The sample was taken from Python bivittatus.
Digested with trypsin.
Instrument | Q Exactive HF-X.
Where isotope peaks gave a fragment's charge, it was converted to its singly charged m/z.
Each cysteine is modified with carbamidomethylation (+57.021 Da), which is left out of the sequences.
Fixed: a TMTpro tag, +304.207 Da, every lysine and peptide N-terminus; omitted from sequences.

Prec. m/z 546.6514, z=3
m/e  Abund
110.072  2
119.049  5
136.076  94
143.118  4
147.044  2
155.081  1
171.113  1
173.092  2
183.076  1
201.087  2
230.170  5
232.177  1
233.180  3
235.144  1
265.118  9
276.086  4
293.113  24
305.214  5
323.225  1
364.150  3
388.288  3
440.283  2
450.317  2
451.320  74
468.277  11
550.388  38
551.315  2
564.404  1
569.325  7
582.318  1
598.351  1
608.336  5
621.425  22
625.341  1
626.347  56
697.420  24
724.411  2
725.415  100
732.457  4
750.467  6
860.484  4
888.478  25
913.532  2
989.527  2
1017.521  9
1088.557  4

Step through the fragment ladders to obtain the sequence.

The neutral mass of the precursor (m/z 546.6514, 3+) is 1636.932 Da.

Beginning at water plus a proton (19.018), read the y ions from the C-terminus:
y1 451.320: +432.302 = K(+304.21)
y2 550.388: +99.068 = V
y3 621.425: +71.037 = A
y4 750.467: +129.042 = E
y5 913.532: +163.065 = Y
From the final y ion to the whole peptide (MH+): 724.41 = a gap that this step does not resolve

With a proton (1.007) as the starting point, the b ladder from the N-terminus reads:
b1 468.277: +467.270 = Y with the terminal +304.21
b2 569.325: +101.048 = T
b3 626.347: +57.022 = G
b4 725.415: +99.068 = V
b5 888.478: +163.063 = Y
b6 1017.521: +129.043 = E
b7 1088.557: +71.036 = A
Last b -> MH+ - H2O (whole peptide): 531.37 = a gap that could be K(+304.21) + V

Calculated mass 1636.932 Da; matched peptide YTGVYEAVK.

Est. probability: 99%
Fragment annotation: 136.08: imm(Y), 143.12: internal AV-CO, 171.11: internal AV, 173.09: internal EA-CO, 183.08: internal EA-H2O, 201.09: internal EA, 265.12: internal YE-CO, 293.11: internal YE, 305.21: tag ion, 364.15: internal YEA, 440.28: a1+, 451.32: y1+, 468.28: b1+, 550.39: y2+, 551.32: b2-H2O+, 569.33: b2+, 598.35: a3+, 608.34: b3-H2O+, 621.43: y3+, 626.35: b3+, 697.42: a4+, 725.42: b4+, 732.46: y4-H2O+, 750.47: y4+, 860.48: a5+, 888.48: b5+, 913.53: y5+, 989.53: a6+, 1017.52: b6+, 1088.56: b7+